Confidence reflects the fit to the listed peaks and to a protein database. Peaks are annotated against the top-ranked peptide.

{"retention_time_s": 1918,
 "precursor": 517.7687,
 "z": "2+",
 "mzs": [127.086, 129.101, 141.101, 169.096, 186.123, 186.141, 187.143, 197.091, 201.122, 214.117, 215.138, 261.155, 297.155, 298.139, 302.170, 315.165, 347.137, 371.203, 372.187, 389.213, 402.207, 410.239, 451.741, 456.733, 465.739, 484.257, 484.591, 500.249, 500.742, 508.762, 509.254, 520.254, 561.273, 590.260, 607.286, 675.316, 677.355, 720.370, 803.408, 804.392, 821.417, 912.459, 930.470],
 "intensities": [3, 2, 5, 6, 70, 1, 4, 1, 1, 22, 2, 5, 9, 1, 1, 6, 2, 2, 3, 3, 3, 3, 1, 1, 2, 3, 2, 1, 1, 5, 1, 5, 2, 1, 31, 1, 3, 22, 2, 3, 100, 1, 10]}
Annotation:
261.155 y2
389.213 y3
520.254 y4
607.286 y5
720.370 y6
821.417 y7
214.117 b2
315.165 b3
129.101 y1-18
371.203 y3-18
372.187 y3-17
590.260 y5-17
803.408 y7-18
804.392 y7-17
402.207 y7-18^2+
451.741 y8-18^2+
197.091 b2-17
297.155 b3-18
298.139 b3-17
410.239 b4-18
186.123 a2
508.762 p-18^2+
509.254 p-17^2+
187.143 TI-28 internal
201.122 VT internal
215.138 TI internal
302.170 TIS internal
347.137 SMQ internal
Plausible peptides: {"NVTISMQNK": "high, 99%"}
Mods: none | Monoisotopic mass: 1033.5226 Da | Mass error: +0.2 ppm | Share of listed intensity explained: 88% | Bond coverage: 6 of 8 | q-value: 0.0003 | Neutral mass: 1033.523 Da | Order not shown by the fragments: N1-V2, N8-K9

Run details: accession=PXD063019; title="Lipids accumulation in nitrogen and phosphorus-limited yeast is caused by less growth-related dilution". The study covers Yarrowia lipolytica and Rhodotorula toruloides. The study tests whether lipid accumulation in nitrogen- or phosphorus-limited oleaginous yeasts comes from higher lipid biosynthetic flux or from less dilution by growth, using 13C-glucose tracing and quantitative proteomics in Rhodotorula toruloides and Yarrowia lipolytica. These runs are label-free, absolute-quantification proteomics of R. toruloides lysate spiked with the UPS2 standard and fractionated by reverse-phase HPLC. Experimental condition: strain: IFO0880; material: cells; method: label-free data-dependent acquisition, Orbitrap Fusion Lumos. Digestion of the proteins employed trypsin. For these spectra the fragmentation method was HCD.